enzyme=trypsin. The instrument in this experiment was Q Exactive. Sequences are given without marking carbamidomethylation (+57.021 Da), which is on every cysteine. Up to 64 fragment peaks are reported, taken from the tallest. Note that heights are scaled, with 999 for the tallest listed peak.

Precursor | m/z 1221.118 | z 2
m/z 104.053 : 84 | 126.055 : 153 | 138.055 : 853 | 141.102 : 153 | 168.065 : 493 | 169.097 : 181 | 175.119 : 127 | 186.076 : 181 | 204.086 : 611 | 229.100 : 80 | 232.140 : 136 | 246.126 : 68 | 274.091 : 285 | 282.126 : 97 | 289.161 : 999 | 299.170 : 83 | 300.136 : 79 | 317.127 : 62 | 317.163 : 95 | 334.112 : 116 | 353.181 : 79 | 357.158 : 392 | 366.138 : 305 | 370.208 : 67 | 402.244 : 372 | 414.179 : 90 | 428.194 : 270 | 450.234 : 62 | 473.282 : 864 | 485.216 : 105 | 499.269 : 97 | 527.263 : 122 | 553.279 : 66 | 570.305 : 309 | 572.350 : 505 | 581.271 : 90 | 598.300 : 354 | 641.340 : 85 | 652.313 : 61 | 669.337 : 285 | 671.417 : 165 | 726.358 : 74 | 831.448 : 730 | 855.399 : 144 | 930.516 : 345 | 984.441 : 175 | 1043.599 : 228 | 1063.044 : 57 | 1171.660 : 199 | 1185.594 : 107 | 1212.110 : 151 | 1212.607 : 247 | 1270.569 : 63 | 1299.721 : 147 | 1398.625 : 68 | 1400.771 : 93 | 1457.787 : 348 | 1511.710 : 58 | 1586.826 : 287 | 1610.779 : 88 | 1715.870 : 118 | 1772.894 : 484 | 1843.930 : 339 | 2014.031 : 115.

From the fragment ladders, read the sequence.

Neutral mass 2440.221 Da (precursor m/z 1221.118, 2+).

y series from the C-terminal end, starting value H2O + H+ (19.018):
y1 175.119: +156.101 = R
y2 232.140: +57.021 = G
y3 289.161: +57.021 = G
y4 402.244: +113.083 = L/I
y5 473.282: +71.038 = A
y6 572.350: +99.068 = V
y7 671.417: +99.067 = V
y8 831.448: +160.031 = C(+57.02)
y9 930.516: +99.068 = V
y10 1043.599: +113.083 = L/I
y11 1171.660: +128.061 = Q
y12 1299.721: +128.061 = Q
y13 1400.771: +101.050 = T
y14 1457.787: +57.016 = G
y15 1586.826: +129.039 = E
y16 1715.870: +129.044 = E
y17 1772.894: +57.024 = G
y18 1843.930: +71.036 = A
y20 2014.031: +170.101 = maybe A + V, or G + L/I; order not shown
Subtracting the last y ion from MH+: 427.20 = a gap (residues unknown)

Reading from the N-terminal end, the b series starts at a proton (1.007):
b2 169.097: +168.090 = maybe A + P; order not shown
b3 300.136: +131.039 = M
b4 428.194: +128.058 = Q
b5 485.216: +57.022 = G
b6 598.300: +113.084 = L/I
b7 669.337: +71.037 = A
b8 726.358: +57.021 = G
b9 855.399: +129.041 = E
b10 984.441: +129.042 = E
b 1270.569: +286.128 = a gap (residues unknown)
b 1398.625: +128.056 = Q
b 1511.710: +113.085 = L/I
b 1610.779: +99.069 = V

These steps get as far as (168.090 Da)MQGLAGEEGTQQLVCVVALGGR, leaving the gaps open. Read L as L or I.

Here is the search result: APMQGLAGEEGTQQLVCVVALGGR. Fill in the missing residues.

168.090 Da is AP, whose residues add up to 168.090.
Total: 2440.220 Da calculated, 2440.221 Da from the precursor.

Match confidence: confident
Annotation: 289.161 [y3], 473.282 [y5], 831.448 [y8], 572.350 [y6], 1772.894 [y17], 357.158 [int. PMQ], 402.244 [y4], 598.300 [b6], 1457.787 [y14], 930.516 [y9], 1843.930 [y18], 570.305 [a6], 1586.826 [y15], 669.337 [b7], 428.194 [b4], 1212.607 [parent-NH3++], 1043.599 [y10], 1171.660 [y11], 169.097 [b2], 984.441 [b10], 671.417 [y7], 141.102 [a2], 1212.110 [parent-H2O++], 1299.721 [y12], 855.399 [b9], 232.140 [y2], 175.119 [y1], 527.263 [int. PMQGL], 1715.870 [y16], 2014.031 [y20], 1185.594 [y23++], 485.216 [b5], 282.126 [b3-H2O], 1400.771 [y13], 581.271 [b6-NH3], 414.179 [int. PMQG], 1610.779 [b16], 641.340 [a7], 104.053 [Imm-M], 299.170 [int. QGL], 229.100 [int. PM], 300.136 [b3], 726.358 [b8], 1398.625 [b14], 370.208 [int. QQL], 1270.569 [b13], 317.127 [int. MQG], 652.313 [b7-NH3], 1511.710 [b15], 1063.044 [y21-NH3++]